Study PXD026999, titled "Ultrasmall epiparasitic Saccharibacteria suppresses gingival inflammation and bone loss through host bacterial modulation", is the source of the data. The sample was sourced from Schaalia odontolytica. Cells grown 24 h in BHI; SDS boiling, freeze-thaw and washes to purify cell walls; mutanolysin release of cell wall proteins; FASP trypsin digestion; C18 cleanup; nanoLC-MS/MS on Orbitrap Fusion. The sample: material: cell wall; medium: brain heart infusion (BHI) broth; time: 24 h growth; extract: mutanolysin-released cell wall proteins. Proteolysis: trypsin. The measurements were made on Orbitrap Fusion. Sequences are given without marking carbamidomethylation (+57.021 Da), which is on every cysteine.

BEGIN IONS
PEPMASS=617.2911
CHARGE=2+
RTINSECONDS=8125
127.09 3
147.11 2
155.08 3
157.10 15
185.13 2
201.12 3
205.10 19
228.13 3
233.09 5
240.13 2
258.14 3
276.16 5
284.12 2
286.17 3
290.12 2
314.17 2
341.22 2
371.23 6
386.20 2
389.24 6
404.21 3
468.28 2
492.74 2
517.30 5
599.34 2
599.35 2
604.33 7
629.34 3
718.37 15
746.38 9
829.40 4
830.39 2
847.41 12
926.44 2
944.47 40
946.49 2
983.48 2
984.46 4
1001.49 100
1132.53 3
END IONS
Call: TMGPENSLQEK 99%
Theoretical neutral mass: 1232.5707 Da
Share of listed intensity explained: 79%
Bonds covered: 10 of 10
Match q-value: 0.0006
Precursor neutral mass: 1232.568 Da
Cleavage: one end was not made by the enzyme
Stretches of unproven order: none
Annotation: internal GP-CO 127.09 | y1 147.11 | internal GP 155.08 | internal SL 201.12 | a2 205.10 | b2 233.09 | y2-H2O 258.14 | y2 276.16 | internal GPE 284.12 | b3 290.12 | y3-H2O 386.20 | y3 404.21 | y9-NH3++ 492.74 | y4 517.30 | y5 604.33 | y6 718.37 | y7-H2O 829.40 | y7-NH3 830.39 | y7 847.41 | y8 944.47 | y9-H2O 983.48 | y9-NH3 984.46 | y9 1001.49 | y10 1132.53